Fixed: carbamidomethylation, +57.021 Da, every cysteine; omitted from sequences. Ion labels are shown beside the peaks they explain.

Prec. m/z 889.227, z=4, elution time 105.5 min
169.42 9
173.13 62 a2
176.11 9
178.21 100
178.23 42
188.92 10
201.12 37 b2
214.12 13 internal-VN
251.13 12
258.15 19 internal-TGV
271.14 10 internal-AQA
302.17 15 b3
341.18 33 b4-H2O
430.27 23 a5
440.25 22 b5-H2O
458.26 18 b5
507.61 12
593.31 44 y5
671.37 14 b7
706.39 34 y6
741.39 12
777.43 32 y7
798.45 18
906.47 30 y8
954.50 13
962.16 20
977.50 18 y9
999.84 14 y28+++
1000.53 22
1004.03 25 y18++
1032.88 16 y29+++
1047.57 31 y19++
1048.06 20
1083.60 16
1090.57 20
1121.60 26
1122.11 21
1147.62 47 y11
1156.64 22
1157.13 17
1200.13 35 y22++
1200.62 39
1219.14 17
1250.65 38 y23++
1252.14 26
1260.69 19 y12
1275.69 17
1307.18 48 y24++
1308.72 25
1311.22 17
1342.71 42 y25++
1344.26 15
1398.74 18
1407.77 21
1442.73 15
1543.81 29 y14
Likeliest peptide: SLTGVVNAQALTSAFSPHTKPWIGLAEALGTLM[Oxidation]R
Confidence: high
Mods: oxidation on M33; Protein match: D-3-phosphoglycerate dehydrogenase (PHGDH, O43175); Position in protein: 311-344; Precursor neutral mass: 3552.879 Da; Order taken from the database: S1-L2, G4-V5, A8-Q9, S13-F15, P17-K20, P21-W22, G24-L25, G30-R34

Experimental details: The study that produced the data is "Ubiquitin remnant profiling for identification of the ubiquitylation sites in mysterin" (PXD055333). Sample origin: Homo sapiens. The peptides come from proteins digested with trypsin. Acquisition: HCD on Orbitrap Fusion Lumos.